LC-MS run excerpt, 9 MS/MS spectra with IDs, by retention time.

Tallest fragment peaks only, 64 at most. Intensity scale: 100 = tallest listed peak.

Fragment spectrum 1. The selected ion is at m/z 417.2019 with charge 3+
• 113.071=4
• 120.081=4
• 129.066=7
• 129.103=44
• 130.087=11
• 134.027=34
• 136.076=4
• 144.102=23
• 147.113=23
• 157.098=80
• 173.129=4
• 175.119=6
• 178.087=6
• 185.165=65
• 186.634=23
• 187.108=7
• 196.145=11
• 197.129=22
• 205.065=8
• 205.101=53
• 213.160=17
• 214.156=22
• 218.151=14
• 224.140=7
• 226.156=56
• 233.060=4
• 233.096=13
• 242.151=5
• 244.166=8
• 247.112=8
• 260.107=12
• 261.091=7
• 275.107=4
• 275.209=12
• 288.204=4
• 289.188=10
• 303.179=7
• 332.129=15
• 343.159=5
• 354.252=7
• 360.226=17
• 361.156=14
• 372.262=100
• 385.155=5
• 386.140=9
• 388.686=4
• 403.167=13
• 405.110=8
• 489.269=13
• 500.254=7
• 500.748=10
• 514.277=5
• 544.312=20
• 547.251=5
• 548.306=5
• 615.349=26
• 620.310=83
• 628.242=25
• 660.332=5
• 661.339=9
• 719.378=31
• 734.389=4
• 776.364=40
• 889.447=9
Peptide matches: {"TMQIC[+58.0055]AGDPKK": "90%"}
Species: Mus musculus
Neutral mass: 1248.584 Da
Peak identities:
• 113.071=4 ?
• 120.081=4 ?
• 129.066=7 ?
• 129.103=44 y1-H2O
• 130.087=11 y1-NH3
• 134.027=34 ?
• 136.076=4 ?
• 144.102=23 ?
• 147.113=23 y1
• 157.098=80 ?
• 173.129=4 ?
• 175.119=6 ?
• 178.087=6 ?
• 185.165=65 ?
• 186.634=23 y3^2
• 187.108=7 ?
• 196.145=11 ?
• 197.129=22 ?
• 205.065=8 ?
• 205.101=53 a2
• 213.160=17 ?
• 214.156=22 ?
• 218.151=14 ?
• 224.140=7 ?
• 226.156=56 ?
• 233.060=4 ?
• 233.096=13 b2
• 242.151=5 ?
• 244.166=8 ?
• 247.112=8 ?
• 260.107=12 ?
• 261.091=7 ?
• 275.107=4 ?
• 275.209=12 y2
• 288.204=4 ?
• 289.188=10 ?
• 303.179=7 ?
• 332.129=15 ?
• 343.159=5 ?
• 354.252=7 y3-H2O
• 360.226=17 ?
• 361.156=14 b3
• 372.262=100 y3
• 385.155=5 ?
• 386.140=9 ?
• 388.686=4 y7^2
• 403.167=13 int(QIC[+58.0055])
• 405.110=8 int(C[+58.0055]AGD)
• 489.269=13 ?
• 500.254=7 y9-H2O^2
• 500.748=10 y9-NH3^2
• 514.277=5 ?
• 544.312=20 y5
• 547.251=5 ?
• 548.306=5 ?
• 615.349=26 y6
• 620.310=83 ?
• 628.242=25 ?
• 660.332=5 ?
• 661.339=9 ?
• 719.378=31 ?
• 734.389=4 ?
• 776.364=40 y7
• 889.447=9 y8

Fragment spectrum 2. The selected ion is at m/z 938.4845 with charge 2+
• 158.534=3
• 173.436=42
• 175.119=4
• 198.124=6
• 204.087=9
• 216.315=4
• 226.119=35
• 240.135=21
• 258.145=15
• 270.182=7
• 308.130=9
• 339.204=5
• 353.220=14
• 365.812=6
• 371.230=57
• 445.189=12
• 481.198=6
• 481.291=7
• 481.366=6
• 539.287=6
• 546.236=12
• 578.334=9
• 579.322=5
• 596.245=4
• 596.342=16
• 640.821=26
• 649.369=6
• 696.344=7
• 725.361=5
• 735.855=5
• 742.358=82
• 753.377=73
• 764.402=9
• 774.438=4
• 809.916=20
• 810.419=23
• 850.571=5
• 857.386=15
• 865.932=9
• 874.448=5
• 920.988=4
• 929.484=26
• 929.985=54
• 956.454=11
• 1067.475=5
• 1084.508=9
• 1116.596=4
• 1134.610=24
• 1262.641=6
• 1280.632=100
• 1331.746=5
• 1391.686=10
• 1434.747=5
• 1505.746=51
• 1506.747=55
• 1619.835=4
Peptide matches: {"EKLPQPVQVDPVTHC[+58.0055]K": "90%"}
Species: Mus musculus
Neutral mass: 1874.954 Da
Peak identities:
• 158.534=3 ?
• 173.436=42 ?
• 175.119=4 ?
• 198.124=6 int(PQ-CO)
• 204.087=9 ?
• 216.315=4 ?
• 226.119=35 int(PQ)
• 240.135=21 b2-H2O
• 258.145=15 b2
• 270.182=7 ?
• 308.130=9 y2
• 339.204=5 int(LPQ)
• 353.220=14 b3-H2O
• 365.812=6 ?
• 371.230=57 b3
• 445.189=12 y3
• 481.198=6 ?
• 481.291=7 ?
• 481.366=6 ?
• 539.287=6 int(PVQVD)
• 546.236=12 y4
• 578.334=9 b5-H2O
• 579.322=5 ?
• 596.245=4 int(PVTHC[+58.0055])
• 596.342=16 b5
• 640.821=26 y11^2
• 649.369=6 int(PQPVQV)
• 696.344=7 ?
• 725.361=5 ?
• 735.855=5 ?
• 742.358=82 y6
• 753.377=73 y13^2
• 764.402=9 ?
• 774.438=4 ?
• 809.916=20 y14^2
• 810.419=23 y14^2+i
• 850.571=5 ?
• 857.386=15 y7
• 865.932=9 ?
• 874.448=5 ?
• 920.988=4 ?
• 929.484=26 precursor-H2O^2
• 929.985=54 precursor-H2O^2+i
• 956.454=11 y8
• 1067.475=5 ?
• 1084.508=9 y9
• 1116.596=4 ?
• 1134.610=24 b10
• 1262.641=6 ?
• 1280.632=100 y11
• 1331.746=5 ?
• 1391.686=10 ?
• 1434.747=5 ?
• 1505.746=51 y13
• 1506.747=55 y13+i
• 1619.835=4 ?

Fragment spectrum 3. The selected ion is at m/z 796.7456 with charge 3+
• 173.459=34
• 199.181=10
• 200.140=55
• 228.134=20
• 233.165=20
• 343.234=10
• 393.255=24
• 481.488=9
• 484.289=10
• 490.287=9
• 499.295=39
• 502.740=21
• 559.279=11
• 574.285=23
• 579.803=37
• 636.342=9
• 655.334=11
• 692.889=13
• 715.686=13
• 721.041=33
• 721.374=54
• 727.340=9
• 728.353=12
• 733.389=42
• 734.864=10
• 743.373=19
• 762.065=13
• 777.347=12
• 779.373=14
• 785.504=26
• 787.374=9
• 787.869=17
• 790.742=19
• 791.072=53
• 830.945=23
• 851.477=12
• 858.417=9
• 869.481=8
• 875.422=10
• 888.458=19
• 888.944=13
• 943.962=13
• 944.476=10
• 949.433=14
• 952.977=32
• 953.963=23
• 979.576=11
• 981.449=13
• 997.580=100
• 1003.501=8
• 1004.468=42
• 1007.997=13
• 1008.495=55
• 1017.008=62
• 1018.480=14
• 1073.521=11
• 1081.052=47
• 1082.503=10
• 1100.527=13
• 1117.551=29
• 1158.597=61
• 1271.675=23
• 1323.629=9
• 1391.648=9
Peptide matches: {"NLKQEDFELLC[+58.0055]PDGTRKPVK": "90%"}
Neutral mass: 2387.215 Da
Peak identities:
• 173.459=34 ?
• 199.181=10 ?
• 200.140=55 a2
• 228.134=20 b2
• 233.165=20 ?
• 343.234=10 y3
• 393.255=24 y7^2
• 481.488=9 ?
• 484.289=10 b4
• 490.287=9 y9-H2O^2
• 499.295=39 y9^2
• 502.740=21 b8^2
• 559.279=11 b9^2
• 574.285=23 ?
• 579.803=37 y10^2
• 636.342=9 y11^2
• 655.334=11 ?
• 692.889=13 y12^2
• 715.686=13 ?
• 721.041=33 y18^3
• 721.374=54 y18^3+i
• 727.340=9 ?
• 728.353=12 b6
• 733.389=42 ?
• 734.864=10 ?
• 743.373=19 ?
• 762.065=13 ?
• 777.347=12 ?
• 779.373=14 ?
• 785.504=26 y7
• 787.374=9 ?
• 787.869=17 ?
• 790.742=19 precursor-H2O^3
• 791.072=53 precursor-NH3^3
• 830.945=23 y14^2
• 851.477=12 ?
• 858.417=9 ?
• 869.481=8 ?
• 875.422=10 b7
• 888.458=19 y15^2
• 888.944=13 y15^2+i
• 943.962=13 y16-H2O^2
• 944.476=10 y16-NH3^2
• 949.433=14 ?
• 952.977=32 y16^2
• 953.963=23 ?
• 979.576=11 y9-H2O
• 981.449=13 ?
• 997.580=100 y9
• 1003.501=8 ?
• 1004.468=42 b8
• 1007.997=13 y17-H2O^2
• 1008.495=55 y17-NH3^2
• 1017.008=62 y17^2
• 1018.480=14 ?
• 1073.521=11 ?
• 1081.052=47 y18^2
• 1082.503=10 ?
• 1100.527=13 b9-NH3
• 1117.551=29 b9
• 1158.597=61 y10
• 1271.675=23 y11
• 1323.629=9 ?
• 1391.648=9 b11

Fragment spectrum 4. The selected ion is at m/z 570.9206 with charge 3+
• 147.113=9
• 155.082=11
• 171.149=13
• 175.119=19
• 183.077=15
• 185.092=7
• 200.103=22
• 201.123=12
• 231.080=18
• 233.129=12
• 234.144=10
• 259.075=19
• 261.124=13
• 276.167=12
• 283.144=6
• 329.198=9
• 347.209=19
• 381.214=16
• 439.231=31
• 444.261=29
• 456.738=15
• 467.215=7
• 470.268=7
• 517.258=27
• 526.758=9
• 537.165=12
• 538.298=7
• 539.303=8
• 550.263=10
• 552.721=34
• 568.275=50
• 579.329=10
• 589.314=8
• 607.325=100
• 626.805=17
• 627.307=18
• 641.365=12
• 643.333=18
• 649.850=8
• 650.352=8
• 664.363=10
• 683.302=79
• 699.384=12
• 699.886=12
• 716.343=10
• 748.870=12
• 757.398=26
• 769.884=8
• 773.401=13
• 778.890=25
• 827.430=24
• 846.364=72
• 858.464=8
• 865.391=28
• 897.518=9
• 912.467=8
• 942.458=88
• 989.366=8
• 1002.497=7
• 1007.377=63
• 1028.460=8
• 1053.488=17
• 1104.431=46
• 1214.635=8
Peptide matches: {"KAFPYPC[+58.0055]YDEYTR": "90%"}
Species: Mus musculus
Neutral mass: 1709.740 Da
Peak identities:
• 147.113=9 ?
• 155.082=11 ?
• 171.149=13 ?
• 175.119=19 y1
• 183.077=15 ?
• 185.092=7 ?
• 200.103=22 ?
• 201.123=12 ?
• 231.080=18 int(PC[+58.0055]-CO)
• 233.129=12 int(PY-CO)
• 234.144=10 ?
• 259.075=19 int(PC[+58.0055])
• 261.124=13 int(PY)
• 276.167=12 y2
• 283.144=6 ?
• 329.198=9 b3-H2O
• 347.209=19 b3
• 381.214=16 ?
• 439.231=31 y3
• 444.261=29 b4
• 456.738=15 ?
• 467.215=7 ?
• 470.268=7 ?
• 517.258=27 ?
• 526.758=9 ?
• 537.165=12 int(PC[+58.0055]YD)
• 538.298=7 ?
• 539.303=8 ?
• 550.263=10 y4-H2O
• 552.721=34 y8^2
• 568.275=50 y4
• 579.329=10 a5
• 589.314=8 b5-H2O
• 607.325=100 b5
• 626.805=17 ?
• 627.307=18 ?
• 641.365=12 ?
• 643.333=18 ?
• 649.850=8 ?
• 650.352=8 ?
• 664.363=10 ?
• 683.302=79 y5
• 699.384=12 ?
• 699.886=12 ?
• 716.343=10 ?
• 748.870=12 ?
• 757.398=26 ?
• 769.884=8 ?
• 773.401=13 ?
• 778.890=25 ?
• 827.430=24 ?
• 846.364=72 y6
• 858.464=8 ?
• 865.391=28 b7
• 897.518=9 ?
• 912.467=8 ?
• 942.458=88 ?
• 989.366=8 y7-H2O
• 1002.497=7 ?
• 1007.377=63 y7
• 1028.460=8 b8
• 1053.488=17 ?
• 1104.431=46 y8
• 1214.635=8 ?

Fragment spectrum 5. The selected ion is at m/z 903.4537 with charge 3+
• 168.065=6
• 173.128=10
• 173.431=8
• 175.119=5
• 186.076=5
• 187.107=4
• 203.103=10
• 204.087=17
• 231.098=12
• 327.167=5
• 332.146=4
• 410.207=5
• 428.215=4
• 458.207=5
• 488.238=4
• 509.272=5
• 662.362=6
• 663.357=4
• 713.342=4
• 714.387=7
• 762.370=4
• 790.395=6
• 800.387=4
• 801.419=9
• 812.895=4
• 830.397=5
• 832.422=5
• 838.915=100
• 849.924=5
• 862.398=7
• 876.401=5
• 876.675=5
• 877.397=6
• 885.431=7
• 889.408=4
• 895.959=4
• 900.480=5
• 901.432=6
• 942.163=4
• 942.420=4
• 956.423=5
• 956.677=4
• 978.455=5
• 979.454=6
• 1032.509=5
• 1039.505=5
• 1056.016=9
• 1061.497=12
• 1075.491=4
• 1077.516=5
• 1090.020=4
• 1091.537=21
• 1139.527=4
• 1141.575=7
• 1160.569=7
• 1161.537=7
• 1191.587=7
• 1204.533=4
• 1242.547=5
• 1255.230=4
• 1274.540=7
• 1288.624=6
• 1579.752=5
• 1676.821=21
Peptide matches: {"TPQTVAGYTIPPGHQVC[+58.0055]VSPTVNQR": "90%"}
Species: Mus musculus
Neutral mass: 2707.339 Da
Peak identities:
• 168.065=6 ?
• 173.128=10 ?
• 173.431=8 ?
• 175.119=5 y1
• 186.076=5 ?
• 187.107=4 int(VS)
• 203.103=10 ?
• 204.087=17 ?
• 231.098=12 ?
• 327.167=5 b3
• 332.146=4 ?
• 410.207=5 b4-H2O
• 428.215=4 b4
• 458.207=5 ?
• 488.238=4 ?
• 509.272=5 b5-H2O
• 662.362=6 ?
• 663.357=4 ?
• 713.342=4 y12^2
• 714.387=7 y6
• 762.370=4 ?
• 790.395=6 y14^2
• 800.387=4 b8-H2O
• 801.419=9 y7
• 812.895=4 ?
• 830.397=5 y15-NH3^2
• 832.422=5 ?
• 838.915=100 y15^2
• 849.924=5 ?
• 862.398=7 ?
• 876.401=5 ?
• 876.675=5 ?
• 877.397=6 ?
• 885.431=7 ?
• 889.408=4 ?
• 895.959=4 ?
• 900.480=5 y8
• 901.432=6 b9-H2O
• 942.163=4 ?
• 942.420=4 ?
• 956.423=5 ?
• 956.677=4 ?
• 978.455=5 ?
• 979.454=6 ?
• 1032.509=5 b10
• 1039.505=5 ?
• 1056.016=9 y19^2
• 1061.497=12 y9
• 1075.491=4 ?
• 1077.516=5 ?
• 1090.020=4 ?
• 1091.537=21 y20^2
• 1139.527=4 ?
• 1141.575=7 ?
• 1160.569=7 y10
• 1161.537=7 ?
• 1191.587=7 y22^2
• 1204.533=4 ?
• 1242.547=5 ?
• 1255.230=4 ?
• 1274.540=7 ?
• 1288.624=6 y11
• 1579.752=5 y14
• 1676.821=21 y15

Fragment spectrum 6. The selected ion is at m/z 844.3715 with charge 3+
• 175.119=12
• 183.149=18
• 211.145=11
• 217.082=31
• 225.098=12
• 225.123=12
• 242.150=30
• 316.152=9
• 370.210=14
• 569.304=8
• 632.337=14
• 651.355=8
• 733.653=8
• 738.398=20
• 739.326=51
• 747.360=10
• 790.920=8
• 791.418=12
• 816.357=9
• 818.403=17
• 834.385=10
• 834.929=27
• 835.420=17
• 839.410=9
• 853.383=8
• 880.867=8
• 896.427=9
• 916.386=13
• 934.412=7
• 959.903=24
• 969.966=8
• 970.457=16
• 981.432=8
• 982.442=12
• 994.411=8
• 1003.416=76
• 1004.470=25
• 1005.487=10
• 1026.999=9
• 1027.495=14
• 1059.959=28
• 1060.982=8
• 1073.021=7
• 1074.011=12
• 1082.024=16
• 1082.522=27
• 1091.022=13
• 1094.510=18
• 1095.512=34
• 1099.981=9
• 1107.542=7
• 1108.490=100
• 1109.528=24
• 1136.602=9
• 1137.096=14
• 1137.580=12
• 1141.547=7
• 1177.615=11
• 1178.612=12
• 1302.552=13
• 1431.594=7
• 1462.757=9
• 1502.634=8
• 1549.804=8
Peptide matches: {"TDVPLSSAEEAEC[+58.0055]HWADTELNR": "90%"}
Species: Mus musculus
Neutral mass: 2530.093 Da
Peak identities:
• 175.119=12 y1
• 183.149=18 int(PL-CO)
• 211.145=11 int(PL)
• 217.082=31 b2
• 225.098=12 ?
• 225.123=12 ?
• 242.150=30 ?
• 316.152=9 b3
• 370.210=14 ?
• 569.304=8 ?
• 632.337=14 y5
• 651.355=8 ?
• 733.653=8 ?
• 738.398=20 ?
• 739.326=51 y19^3
• 747.360=10 y6
• 790.920=8 ?
• 791.418=12 ?
• 816.357=9 y13^2
• 818.403=17 y7
• 834.385=10 ?
• 834.929=27 ?
• 835.420=17 ?
• 839.410=9 ?
• 853.383=8 ?
• 880.867=8 y14^2
• 896.427=9 ?
• 916.386=13 y15^2
• 934.412=7 ?
• 959.903=24 y16^2
• 969.966=8 ?
• 970.457=16 ?
• 981.432=8 ?
• 982.442=12 ?
• 994.411=8 y17-H2O^2
• 1003.416=76 y17^2
• 1004.470=25 y8
• 1005.487=10 y8+i
• 1026.999=9 ?
• 1027.495=14 ?
• 1059.959=28 y18^2
• 1060.982=8 ?
• 1073.021=7 ?
• 1074.011=12 ?
• 1082.024=16 ?
• 1082.522=27 b11-H2O
• 1091.022=13 ?
• 1094.510=18 ?
• 1095.512=34 ?
• 1099.981=9 y19-NH3^2
• 1107.542=7 ?
• 1108.490=100 y19^2
• 1109.528=24 ?
• 1136.602=9 ?
• 1137.096=14 ?
• 1137.580=12 ?
• 1141.547=7 y9
• 1177.615=11 ?
• 1178.612=12 ?
• 1302.552=13 y10
• 1431.594=7 y11
• 1462.757=9 ?
• 1502.634=8 y12
• 1549.804=8 ?

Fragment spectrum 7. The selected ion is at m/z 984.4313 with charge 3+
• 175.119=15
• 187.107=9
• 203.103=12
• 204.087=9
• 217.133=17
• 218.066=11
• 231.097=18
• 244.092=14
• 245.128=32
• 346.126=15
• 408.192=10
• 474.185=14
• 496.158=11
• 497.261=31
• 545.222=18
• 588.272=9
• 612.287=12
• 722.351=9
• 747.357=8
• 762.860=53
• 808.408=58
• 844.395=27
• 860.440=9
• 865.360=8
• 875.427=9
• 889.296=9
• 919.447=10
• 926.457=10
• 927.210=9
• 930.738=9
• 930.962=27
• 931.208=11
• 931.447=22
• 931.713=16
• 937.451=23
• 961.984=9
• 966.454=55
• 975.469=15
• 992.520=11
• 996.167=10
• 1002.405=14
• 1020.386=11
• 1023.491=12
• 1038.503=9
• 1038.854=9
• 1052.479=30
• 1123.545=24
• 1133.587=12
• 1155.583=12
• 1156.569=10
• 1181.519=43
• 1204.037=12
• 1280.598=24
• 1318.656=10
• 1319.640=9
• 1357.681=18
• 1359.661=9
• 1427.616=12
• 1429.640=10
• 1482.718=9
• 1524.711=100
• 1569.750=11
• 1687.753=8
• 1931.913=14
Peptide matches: {"TEDQAC[+58.0055]GGSLPFYPFVEDEPVDQGHR": "90%"}
Species: Mus musculus
Neutral mass: 2950.272 Da
Peak identities:
• 175.119=15 y1
• 187.107=9 ?
• 203.103=12 a2
• 204.087=9 ?
• 217.133=17 int(PF-CO)
• 218.066=11 ?
• 231.097=18 b2
• 244.092=14 int(DQ)
• 245.128=32 int(PF)
• 346.126=15 b3
• 408.192=10 int(PFY)
• 474.185=14 b4
• 496.158=11 ?
• 497.261=31 y4
• 545.222=18 b5
• 588.272=9 int(PFVED)
• 612.287=12 y5
• 722.351=9 ?
• 747.357=8 ?
• 762.860=53 y13^2
• 808.408=58 y7
• 844.395=27 y14^2
• 860.440=9 ?
• 865.360=8 ?
• 875.427=9 ?
• 889.296=9 b9-H2O
• 919.447=10 y8-H2O
• 926.457=10 ?
• 927.210=9 ?
• 930.738=9 ?
• 930.962=27 ?
• 931.208=11 ?
• 931.447=22 ?
• 931.713=16 ?
• 937.451=23 y8
• 961.984=9 ?
• 966.454=55 y16^2
• 975.469=15 ?
• 992.520=11 ?
• 996.167=10 ?
• 1002.405=14 ?
• 1020.386=11 b10
• 1023.491=12 ?
• 1038.503=9 ?
• 1038.854=9 ?
• 1052.479=30 y9
• 1123.545=24 y20^2
• 1133.587=12 ?
• 1155.583=12 ?
• 1156.569=10 ?
• 1181.519=43 y10
• 1204.037=12 y21^2
• 1280.598=24 y11
• 1318.656=10 ?
• 1319.640=9 ?
• 1357.681=18 ?
• 1359.661=9 ?
• 1427.616=12 ?
• 1429.640=10 ?
• 1482.718=9 ?
• 1524.711=100 y13
• 1569.750=11 ?
• 1687.753=8 y14
• 1931.913=14 y16

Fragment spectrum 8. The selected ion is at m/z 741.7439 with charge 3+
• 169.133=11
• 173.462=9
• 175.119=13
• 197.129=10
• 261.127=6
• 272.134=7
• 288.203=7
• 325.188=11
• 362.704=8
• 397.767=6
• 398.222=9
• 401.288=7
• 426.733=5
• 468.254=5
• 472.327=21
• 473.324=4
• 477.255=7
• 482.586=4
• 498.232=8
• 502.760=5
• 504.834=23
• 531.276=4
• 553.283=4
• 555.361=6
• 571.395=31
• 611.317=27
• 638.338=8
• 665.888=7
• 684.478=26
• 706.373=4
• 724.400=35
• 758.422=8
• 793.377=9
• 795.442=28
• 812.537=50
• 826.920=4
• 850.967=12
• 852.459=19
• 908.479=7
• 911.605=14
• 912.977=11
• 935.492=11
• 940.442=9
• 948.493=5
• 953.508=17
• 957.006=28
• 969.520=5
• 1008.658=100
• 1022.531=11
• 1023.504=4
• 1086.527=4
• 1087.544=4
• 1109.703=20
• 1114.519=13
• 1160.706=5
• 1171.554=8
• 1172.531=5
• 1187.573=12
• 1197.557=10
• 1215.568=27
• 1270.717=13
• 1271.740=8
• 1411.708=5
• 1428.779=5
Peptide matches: {"RDPELLAGTC[+58.0055]TPVQLVALIR": "90%"}
Species: Mus musculus
Neutral mass: 2222.210 Da
Peak identities:
• 169.133=11 int(PV-CO)
• 173.462=9 ?
• 175.119=13 y1
• 197.129=10 int(PV)
• 261.127=6 ?
• 272.134=7 b2
• 288.203=7 y2
• 325.188=11 int(PVQ)
• 362.704=8 b6^2
• 397.767=6 ?
• 398.222=9 b7^2
• 401.288=7 y3
• 426.733=5 b8^2
• 468.254=5 b9-H2O^2
• 472.327=21 y4
• 473.324=4 y4+i
• 477.255=7 b9^2
• 482.586=4 ?
• 498.232=8 b4
• 502.760=5 ?
• 504.834=23 y9^2
• 531.276=4 ?
• 553.283=4 ?
• 555.361=6 y10^2
• 571.395=31 y5
• 611.317=27 b5
• 638.338=8 ?
• 665.888=7 ?
• 684.478=26 y6
• 706.373=4 ?
• 724.400=35 b6
• 758.422=8 ?
• 793.377=9 ?
• 795.442=28 b7
• 812.537=50 y7
• 826.920=4 b15^2
• 850.967=12 ?
• 852.459=19 b8
• 908.479=7 ?
• 911.605=14 y8
• 912.977=11 ?
• 935.492=11 b9-H2O
• 940.442=9 ?
• 948.493=5 ?
• 953.508=17 b9
• 957.006=28 ?
• 969.520=5 ?
• 1008.658=100 y9
• 1022.531=11 ?
• 1023.504=4 ?
• 1086.527=4 a10
• 1087.544=4 a10+i
• 1109.703=20 y10
• 1114.519=13 b10
• 1160.706=5 ?
• 1171.554=8 ?
• 1172.531=5 ?
• 1187.573=12 a11
• 1197.557=10 b11-H2O
• 1215.568=27 b11
• 1270.717=13 y11
• 1271.740=8 y11+i
• 1411.708=5 ?
• 1428.779=5 y13

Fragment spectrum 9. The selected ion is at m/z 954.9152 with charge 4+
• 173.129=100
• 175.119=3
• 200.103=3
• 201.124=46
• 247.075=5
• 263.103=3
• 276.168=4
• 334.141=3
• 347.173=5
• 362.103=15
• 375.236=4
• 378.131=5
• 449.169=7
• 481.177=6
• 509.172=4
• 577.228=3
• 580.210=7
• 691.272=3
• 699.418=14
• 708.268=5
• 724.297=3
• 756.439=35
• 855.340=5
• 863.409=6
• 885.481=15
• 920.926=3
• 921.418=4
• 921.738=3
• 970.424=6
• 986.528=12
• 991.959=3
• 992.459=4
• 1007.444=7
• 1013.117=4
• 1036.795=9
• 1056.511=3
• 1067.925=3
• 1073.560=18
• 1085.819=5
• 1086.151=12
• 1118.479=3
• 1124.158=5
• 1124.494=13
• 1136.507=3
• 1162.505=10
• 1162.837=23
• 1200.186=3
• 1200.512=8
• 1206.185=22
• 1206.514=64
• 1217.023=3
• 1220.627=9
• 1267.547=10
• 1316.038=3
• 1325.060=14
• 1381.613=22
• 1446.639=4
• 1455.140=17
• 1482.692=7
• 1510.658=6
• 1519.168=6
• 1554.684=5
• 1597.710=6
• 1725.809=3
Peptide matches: {"TVMDDFAQFLDTC[+58.0055]C[+58.0055]KAADKDTC[+58.0055]FSTEGPNLVTR": "90%"}
Species: Mus musculus
Neutral mass: 3815.632 Da
Peak identities:
• 173.129=100 a2
• 175.119=3 y1
• 200.103=3 int(AQ)
• 201.124=46 b2
• 247.075=5 int(MD)
• 263.103=3 int(DF)
• 276.168=4 y2
• 334.141=3 int(DFA)
• 347.173=5 int(FAQ)
• 362.103=15 int(MDD)
• 375.236=4 y3
• 378.131=5 int(DDF)
• 449.169=7 int(DDFA)
• 481.177=6 ?
• 509.172=4 int(MDDF)
• 577.228=3 ?
• 580.210=7 ?
• 691.272=3 b6-H2O
• 699.418=14 y6
• 708.268=5 ?
• 724.297=3 ?
• 756.439=35 y7
• 855.340=5 ?
• 863.409=6 y15^2
• 885.481=15 y8
• 920.926=3 y16^2
• 921.418=4 y16^2+i
• 921.738=3 ?
• 970.424=6 y25^3
• 986.528=12 y9
• 991.959=3 y18^2
• 992.459=4 y18^2+i
• 1007.444=7 ?
• 1013.117=4 y26^3
• 1036.795=9 y27^3
• 1056.511=3 ?
• 1067.925=3 ?
• 1073.560=18 y10
• 1085.819=5 y28^3
• 1086.151=12 y28^3+i
• 1118.479=3 ?
• 1124.158=5 y29^3
• 1124.494=13 y29^3+i
• 1136.507=3 y20^2
• 1162.505=10 y30^3
• 1162.837=23 y30^3+i
• 1200.186=3 ?
• 1200.512=8 ?
• 1206.185=22 y31^3
• 1206.514=64 y31^3+i
• 1217.023=3 y21^2
• 1220.627=9 y11
• 1267.547=10 y22^2
• 1316.038=3 ?
• 1325.060=14 y23^2
• 1381.613=22 ?
• 1446.639=4 y25-NH3^2
• 1455.140=17 y25^2
• 1482.692=7 y13
• 1510.658=6 y26-NH3^2
• 1519.168=6 y26^2
• 1554.684=5 y27^2
• 1597.710=6 y14
• 1725.809=3 y15

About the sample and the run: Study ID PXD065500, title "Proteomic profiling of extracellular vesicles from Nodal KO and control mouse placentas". Organism(s): Mus musculus. Sample conditions: material: placental extracellular vesicles; time: embryonic day 10.5; extract: size exclusion chromatography EVs, gel band. Proteolytic enzyme: trypsin. Run on Orbitrap Fusion.